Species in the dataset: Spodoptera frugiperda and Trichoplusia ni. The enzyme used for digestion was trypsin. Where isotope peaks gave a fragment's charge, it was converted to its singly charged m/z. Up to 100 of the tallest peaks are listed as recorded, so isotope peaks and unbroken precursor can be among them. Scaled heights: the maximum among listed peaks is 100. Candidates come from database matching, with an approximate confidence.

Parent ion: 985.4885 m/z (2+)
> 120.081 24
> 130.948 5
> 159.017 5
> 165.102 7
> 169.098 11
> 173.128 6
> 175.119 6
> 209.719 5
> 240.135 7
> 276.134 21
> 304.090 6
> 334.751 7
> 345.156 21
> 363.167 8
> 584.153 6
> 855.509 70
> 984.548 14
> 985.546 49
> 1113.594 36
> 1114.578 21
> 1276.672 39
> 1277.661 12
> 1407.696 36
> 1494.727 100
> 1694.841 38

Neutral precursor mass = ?
With 1.00728 as the proton mass, (m/z − 1.00728) × 2 = 1968.962 Da.

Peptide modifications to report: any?
Modifications to report: none.

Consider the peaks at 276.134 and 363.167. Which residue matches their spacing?
The step is 87.033; serine (S) has residue mass 87.032 and matches it.

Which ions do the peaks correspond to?
175.119,y_1 +R
855.509,y_8
1113.594,y_10 +EE
1276.672,y_11 +Y
1407.696,y_12 +M
1494.727,y_13 +S
1694.841,y_15 +SI
276.134,b_2 +FQ
363.167,b_3 +S
345.156,b_3-H2O
169.098,PA internal
120.081,F immonium

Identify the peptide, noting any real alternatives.
FQSISMYEEPAQLSLAR
Chance of being right: 99%
Alternatives: nothing close